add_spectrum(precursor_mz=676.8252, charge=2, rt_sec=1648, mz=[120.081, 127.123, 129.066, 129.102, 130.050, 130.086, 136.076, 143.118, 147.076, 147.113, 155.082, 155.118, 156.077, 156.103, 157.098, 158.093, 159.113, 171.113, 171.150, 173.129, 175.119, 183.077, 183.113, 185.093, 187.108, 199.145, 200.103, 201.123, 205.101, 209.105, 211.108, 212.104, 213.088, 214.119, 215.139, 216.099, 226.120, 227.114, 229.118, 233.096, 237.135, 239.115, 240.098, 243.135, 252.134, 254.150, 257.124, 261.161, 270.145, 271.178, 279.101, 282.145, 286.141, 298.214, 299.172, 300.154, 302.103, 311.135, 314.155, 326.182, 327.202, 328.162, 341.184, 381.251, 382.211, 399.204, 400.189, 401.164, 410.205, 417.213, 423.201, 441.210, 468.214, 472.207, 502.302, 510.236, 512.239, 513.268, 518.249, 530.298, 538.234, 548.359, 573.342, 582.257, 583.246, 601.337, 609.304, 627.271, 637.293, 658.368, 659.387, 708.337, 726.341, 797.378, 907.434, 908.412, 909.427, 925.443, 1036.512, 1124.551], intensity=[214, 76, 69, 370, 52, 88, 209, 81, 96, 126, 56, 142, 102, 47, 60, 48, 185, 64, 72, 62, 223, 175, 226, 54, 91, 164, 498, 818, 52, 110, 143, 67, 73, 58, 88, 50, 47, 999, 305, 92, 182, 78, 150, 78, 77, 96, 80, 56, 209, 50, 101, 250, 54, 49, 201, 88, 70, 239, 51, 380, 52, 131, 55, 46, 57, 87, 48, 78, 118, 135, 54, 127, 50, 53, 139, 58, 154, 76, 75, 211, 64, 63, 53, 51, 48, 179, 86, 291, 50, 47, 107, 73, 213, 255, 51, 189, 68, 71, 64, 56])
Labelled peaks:
227.114	y2
326.182	y3
441.210	y4
512.239	y5
627.271	y6
726.341	y7
797.378	y8
925.443	y9
229.118	b2
300.154	b3
209.105	y2-H2O
423.201	y4-H2O
708.337	y7-H2O
907.434	y9-H2O
908.412	y9-NH3
518.249	y10-H2O++
211.108	b2-H2O
282.145	b3-H2O
410.205	b4-H2O
609.304	b6-H2O
201.123	a2
286.141	AVD internal
299.172	VAQ internal
328.162	AQQ internal
401.164	VDAD internal
Assignment: EVAQQAVDADVHA, very strong
Precursor mass error: -0.7 ppm; Protein: Methylmalonyl-CoA mutase, mitochondrial (Mmut, P16332); Residues: 654-666; Specificity: one end was not made by the enzyme

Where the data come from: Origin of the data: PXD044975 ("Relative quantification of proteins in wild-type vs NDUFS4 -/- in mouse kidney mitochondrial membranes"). The sample comes from Mus musculus. Recorded for this sample: material: kidney mitochondrial membranes; genotype: Ndufs4 knockout (-/-); health: Leigh syndrome model; time: age 4-5 weeks. Proteins were subjected to digestion with trypsin. MS/MS on Q Exactive HF, fragmentation by HCD.